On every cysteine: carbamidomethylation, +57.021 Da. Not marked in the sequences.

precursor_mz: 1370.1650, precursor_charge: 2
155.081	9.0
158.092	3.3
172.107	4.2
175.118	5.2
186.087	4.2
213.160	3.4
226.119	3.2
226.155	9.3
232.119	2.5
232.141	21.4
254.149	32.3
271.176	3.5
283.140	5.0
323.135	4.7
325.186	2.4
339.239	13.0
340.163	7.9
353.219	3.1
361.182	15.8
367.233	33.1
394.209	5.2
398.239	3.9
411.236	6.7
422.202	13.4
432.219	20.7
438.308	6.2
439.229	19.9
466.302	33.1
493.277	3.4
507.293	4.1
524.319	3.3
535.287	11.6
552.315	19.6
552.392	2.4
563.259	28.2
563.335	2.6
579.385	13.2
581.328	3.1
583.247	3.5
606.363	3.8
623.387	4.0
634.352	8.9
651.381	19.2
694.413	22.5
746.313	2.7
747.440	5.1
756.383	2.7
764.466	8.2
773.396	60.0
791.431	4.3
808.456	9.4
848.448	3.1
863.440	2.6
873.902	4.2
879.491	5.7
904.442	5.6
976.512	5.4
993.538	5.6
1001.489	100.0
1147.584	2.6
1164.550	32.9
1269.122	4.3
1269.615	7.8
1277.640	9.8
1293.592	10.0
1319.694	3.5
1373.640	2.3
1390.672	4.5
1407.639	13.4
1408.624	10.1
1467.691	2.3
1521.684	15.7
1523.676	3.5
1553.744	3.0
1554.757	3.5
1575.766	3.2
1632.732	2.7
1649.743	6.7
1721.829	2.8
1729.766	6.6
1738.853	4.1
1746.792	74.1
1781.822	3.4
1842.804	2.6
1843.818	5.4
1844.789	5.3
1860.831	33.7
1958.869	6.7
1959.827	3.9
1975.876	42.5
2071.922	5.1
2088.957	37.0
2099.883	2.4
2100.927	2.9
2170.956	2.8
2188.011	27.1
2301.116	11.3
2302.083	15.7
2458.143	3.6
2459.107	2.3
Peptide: NAPGVIVIDNPQNNEYPMPIMAEGR 99%
Calculated mass: 2738.3156 Da; Error: -0.1 ppm; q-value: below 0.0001; Source protein: Aspartate-semialdehyde dehydrogenase (asd, O67716); Position in protein: 268-292; Precursor neutral mass: 2738.315 Da; Stretches of unproven order: N1-A2, P19-I20
Peak labels: y1 at 175.12, y2 at 232.14, y3 at 361.18, y4 at 432.22, y5 at 563.26, y7 at 773.40, y8 at 904.44, y9 at 1001.49, y10 at 1164.55, y11 at 1293.59, y12 at 1407.64, y13 at 1521.68, y14 at 1649.74, y15 at 1746.79, y15^2 at 873.90, y16 at 1860.83, y17 at 1975.88, y18 at 2088.96, y19 at 2188.01, y20 at 2301.12, y23^2 at 1277.64, b2 at 186.09, b3 at 283.14, b4 at 340.16, b5 at 439.23, b6 at 552.32, b7 at 651.38, b8 at 764.47, b9 at 879.49, b10 at 993.54, b15 at 1575.77, b16 at 1738.85, y14-17 at 1632.73, y15-17 at 1729.77, y16-18 at 1842.80, y16-17 at 1843.82, y18-17 at 2071.92, y23-17^2 at 1269.12, b4-17 at 323.14, b5-17 at 422.20, b6-17 at 535.29, b7-17 at 634.35, b8-17 at 747.44, b10-17 at 976.51, b16-17 at 1721.83, a2 at 158.09, a5 at 411.24, a6 at 524.32, a7 at 623.39, internal-PG at 155.08, internal-VI at 213.16, internal-PQ at 226.12, internal-PGV at 254.15, internal-APGV at 325.19, internal-PGVI at 367.23, internal-PGVIV at 466.30, internal-PGVIVI at 579.39, internal-PQNNE at 583.25, internal-PQNNEY at 746.31, y23-17^2 iso1 at 1269.62

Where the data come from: Taxon: Aquifex aeolicus. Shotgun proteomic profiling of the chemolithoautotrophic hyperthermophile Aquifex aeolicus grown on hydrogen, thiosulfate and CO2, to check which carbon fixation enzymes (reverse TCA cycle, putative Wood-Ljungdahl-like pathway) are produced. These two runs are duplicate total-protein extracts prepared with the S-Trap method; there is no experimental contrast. Sample conditions: strain: VF5; material: cells; medium: SME mineral medium with thiosulfate under H2/CO2; time: late exponential phase; extract: total protein extract (5% SDS), S-Trap digestion. Proteins were cut into peptides with trypsin. The spectra come from Q Exactive, and fragmentation was by HCD.